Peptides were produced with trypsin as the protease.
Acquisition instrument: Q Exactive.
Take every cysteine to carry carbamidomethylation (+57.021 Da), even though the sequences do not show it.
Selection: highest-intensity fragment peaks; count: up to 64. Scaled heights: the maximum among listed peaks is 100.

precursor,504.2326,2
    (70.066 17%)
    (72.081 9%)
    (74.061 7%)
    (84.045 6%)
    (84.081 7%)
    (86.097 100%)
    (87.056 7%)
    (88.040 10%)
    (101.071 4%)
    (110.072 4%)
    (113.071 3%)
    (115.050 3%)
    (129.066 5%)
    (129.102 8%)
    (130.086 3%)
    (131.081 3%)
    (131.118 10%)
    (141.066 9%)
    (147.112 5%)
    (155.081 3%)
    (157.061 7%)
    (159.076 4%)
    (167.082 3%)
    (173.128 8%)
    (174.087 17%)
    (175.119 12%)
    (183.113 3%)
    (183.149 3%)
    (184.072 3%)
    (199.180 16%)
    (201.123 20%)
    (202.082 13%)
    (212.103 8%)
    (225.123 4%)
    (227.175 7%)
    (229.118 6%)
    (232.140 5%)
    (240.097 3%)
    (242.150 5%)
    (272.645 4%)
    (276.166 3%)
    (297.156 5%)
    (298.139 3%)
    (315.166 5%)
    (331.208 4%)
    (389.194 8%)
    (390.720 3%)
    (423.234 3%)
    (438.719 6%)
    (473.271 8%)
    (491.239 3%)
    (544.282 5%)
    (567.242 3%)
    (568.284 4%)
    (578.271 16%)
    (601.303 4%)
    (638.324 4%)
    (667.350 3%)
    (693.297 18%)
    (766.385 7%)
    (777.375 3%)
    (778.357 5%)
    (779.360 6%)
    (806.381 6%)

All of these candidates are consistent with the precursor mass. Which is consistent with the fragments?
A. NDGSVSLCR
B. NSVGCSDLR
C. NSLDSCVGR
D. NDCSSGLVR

The peptide is NSLDSCVGR (C). The counts of b and y ions that match are 1 for A, 3 for B, 9 for C and 1 for D.

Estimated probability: 99%
Fragment annotation:
* 175.119 = y(1)
* 232.140 = y(2)
* 331.208 = y(3)
* 491.239 = y(4)
* 578.271 = y(5)
* 693.297 = y(6)
* 806.381 = y(7)
* 202.082 = b(2)
* 315.166 = b(3)
* 184.072 = b(2)-H2O
* 297.156 = b(3)-H2O
* 298.139 = b(3)-NH3
* 87.056 = a(1)
* 174.087 = a(2)
* 173.128 = internal SL-CO
* 183.113 = internal SL-H2O
* 201.123 = internal SL
* 229.118 = internal LD
* 72.081 = immonium V
* 86.097 = immonium L/I
* 88.040 = immonium D